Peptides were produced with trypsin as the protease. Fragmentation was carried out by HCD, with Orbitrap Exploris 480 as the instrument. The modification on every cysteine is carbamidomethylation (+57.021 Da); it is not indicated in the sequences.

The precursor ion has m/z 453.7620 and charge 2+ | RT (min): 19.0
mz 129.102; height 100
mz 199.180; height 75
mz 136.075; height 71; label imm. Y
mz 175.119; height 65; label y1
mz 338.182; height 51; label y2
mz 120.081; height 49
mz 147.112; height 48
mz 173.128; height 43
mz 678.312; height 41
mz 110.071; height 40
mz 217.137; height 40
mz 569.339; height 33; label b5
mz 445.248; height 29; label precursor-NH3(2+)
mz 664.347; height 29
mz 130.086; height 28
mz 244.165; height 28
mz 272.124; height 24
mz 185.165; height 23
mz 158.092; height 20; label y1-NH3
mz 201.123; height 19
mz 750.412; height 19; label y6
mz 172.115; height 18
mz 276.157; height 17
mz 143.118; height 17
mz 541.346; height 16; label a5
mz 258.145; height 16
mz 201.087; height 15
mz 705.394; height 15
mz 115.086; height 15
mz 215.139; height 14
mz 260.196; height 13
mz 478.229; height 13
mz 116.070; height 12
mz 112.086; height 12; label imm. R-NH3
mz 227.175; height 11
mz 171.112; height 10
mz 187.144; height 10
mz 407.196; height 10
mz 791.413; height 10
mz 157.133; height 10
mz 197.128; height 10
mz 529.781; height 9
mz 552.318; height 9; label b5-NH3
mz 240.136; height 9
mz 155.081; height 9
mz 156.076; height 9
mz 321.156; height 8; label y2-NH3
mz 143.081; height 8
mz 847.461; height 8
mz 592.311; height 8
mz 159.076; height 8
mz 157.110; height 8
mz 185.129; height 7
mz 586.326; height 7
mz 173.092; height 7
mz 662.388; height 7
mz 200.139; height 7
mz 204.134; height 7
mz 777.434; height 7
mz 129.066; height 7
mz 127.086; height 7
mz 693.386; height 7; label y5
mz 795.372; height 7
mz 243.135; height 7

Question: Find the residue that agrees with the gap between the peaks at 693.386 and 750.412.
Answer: Delta = 57.026; match: glycine (G) (residue mass 57.021).

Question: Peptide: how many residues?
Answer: Length: 7 residues.

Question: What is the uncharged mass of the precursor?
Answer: The calculation (m/z − 1.00728) × 2 returns 905.509 Da.

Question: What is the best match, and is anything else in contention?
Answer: RGLIEYR
Conf.: 95%

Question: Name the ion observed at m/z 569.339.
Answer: The annotation at m/z 569.339 is b5, which stands for the first 5 residues (RGLIE), charge 1+.

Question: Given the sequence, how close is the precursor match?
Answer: With a calculated m/z of 453.7614, the error comes to +1.3 ppm.